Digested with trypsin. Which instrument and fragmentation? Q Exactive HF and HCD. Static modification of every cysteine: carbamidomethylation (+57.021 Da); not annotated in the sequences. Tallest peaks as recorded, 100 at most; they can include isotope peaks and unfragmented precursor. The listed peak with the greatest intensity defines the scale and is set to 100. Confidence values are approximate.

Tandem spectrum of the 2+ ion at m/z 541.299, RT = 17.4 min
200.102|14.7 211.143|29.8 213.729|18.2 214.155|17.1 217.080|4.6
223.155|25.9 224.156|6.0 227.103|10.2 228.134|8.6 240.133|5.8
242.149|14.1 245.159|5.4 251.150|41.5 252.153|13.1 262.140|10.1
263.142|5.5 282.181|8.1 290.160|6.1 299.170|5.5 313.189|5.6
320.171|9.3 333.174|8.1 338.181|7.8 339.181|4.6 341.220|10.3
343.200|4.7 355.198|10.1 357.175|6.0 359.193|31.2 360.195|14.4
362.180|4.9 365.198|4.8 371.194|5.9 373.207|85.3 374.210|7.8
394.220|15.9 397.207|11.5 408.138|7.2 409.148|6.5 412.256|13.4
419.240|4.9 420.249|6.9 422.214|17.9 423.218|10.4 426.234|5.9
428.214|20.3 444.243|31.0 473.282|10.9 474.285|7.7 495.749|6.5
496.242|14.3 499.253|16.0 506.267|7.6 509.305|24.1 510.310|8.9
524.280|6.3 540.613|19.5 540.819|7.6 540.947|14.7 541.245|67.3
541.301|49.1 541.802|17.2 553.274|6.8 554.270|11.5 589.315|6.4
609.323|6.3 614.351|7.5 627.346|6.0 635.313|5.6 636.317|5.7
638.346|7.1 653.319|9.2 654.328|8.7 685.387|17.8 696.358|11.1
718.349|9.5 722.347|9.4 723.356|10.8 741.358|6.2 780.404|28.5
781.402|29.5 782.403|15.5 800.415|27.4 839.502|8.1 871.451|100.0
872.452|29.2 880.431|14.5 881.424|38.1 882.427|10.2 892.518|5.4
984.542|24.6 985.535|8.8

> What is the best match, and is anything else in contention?
1. PIADAK[Acetyl]APEK: 0.99

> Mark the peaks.
y3 at 373.21; y4 at 444.24; y5 at 614.35; y6 at 685.39; y6^2 at 343.20; y7 at 800.42; y8 at 871.45; y9 at 984.54; b2 at 211.14; b3 at 282.18; b4 at 397.21; b6 at 638.35; b7^2 at 355.20; y4-18 at 426.23; y5-17^2 at 299.17; precursor^2 at 541.30; internal AK[Acetyl]A at 313.19; internal DAK[Acetyl] at 357.18; internal IADA at 371.19; internal ADAK[Acetyl] at 428.21; y3 isotope at 374.21; precursor^2 isotope at 541.80; y8 isotope at 872.45

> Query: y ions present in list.
y3, y4, y5, y6, y7, y8 and y9.

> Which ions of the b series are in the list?
b2, b3, b4, b6 and b7.

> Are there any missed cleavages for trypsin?
None present.

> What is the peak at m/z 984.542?
The m/z 984.542 peak is y9, meaning the last 9 residues (IADAKAPEK), charge 1+.